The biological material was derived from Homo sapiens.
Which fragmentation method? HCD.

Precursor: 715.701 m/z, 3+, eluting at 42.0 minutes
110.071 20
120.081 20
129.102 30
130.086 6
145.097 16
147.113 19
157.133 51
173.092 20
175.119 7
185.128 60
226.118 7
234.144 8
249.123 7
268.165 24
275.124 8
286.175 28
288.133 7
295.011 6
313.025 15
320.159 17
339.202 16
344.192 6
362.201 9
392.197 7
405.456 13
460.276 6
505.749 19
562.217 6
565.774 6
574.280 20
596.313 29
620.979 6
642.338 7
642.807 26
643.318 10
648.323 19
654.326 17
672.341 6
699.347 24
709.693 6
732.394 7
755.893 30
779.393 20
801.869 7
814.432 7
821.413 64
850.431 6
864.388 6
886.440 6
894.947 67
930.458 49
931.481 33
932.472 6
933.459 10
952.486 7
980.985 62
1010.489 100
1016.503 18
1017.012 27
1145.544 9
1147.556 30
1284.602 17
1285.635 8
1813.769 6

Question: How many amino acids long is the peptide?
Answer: It has 19 residues.

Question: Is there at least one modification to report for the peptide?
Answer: No modification to report.

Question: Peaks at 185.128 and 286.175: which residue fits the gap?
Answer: The interval measures 101.047 and matches threonine (T), residue mass 101.048.

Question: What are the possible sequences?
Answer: {"LATAFMIIHHPESTPHQSK": "near certain"}

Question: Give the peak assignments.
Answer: y1 147.113 | y2 234.144 | y3 362.201 | y5 596.313 | y9 1010.489 | y9(2+) 505.749 | y10 1147.556 | y10(2+) 574.280 | y11 1284.602 | y11(2+) 642.807 | y12(2+) 699.347 | y13(2+) 755.893 | y14(2+) 821.413 | y15(2+) 894.947 | y16(2+) 930.458 | y17(2+) 980.985 | y17(3+) 654.326 | y18(2+) 1016.503 | b2 185.128 | b3 286.175 | y1-18 129.102 | y1-17 130.086 | y3-18 344.192 | y3-17(2+) 173.092 | y15-17(2+) 886.440 | b3-18 268.165 | b4-18 339.202 | b12-18(2+) 672.341 | a2 157.133 | p-18(3+) 709.693 | internal HH 275.124 | internal TAF 320.159 | internal FMI 392.197 | immonium H 110.071 | immonium F 120.081 | y18(2+) isotope 1017.012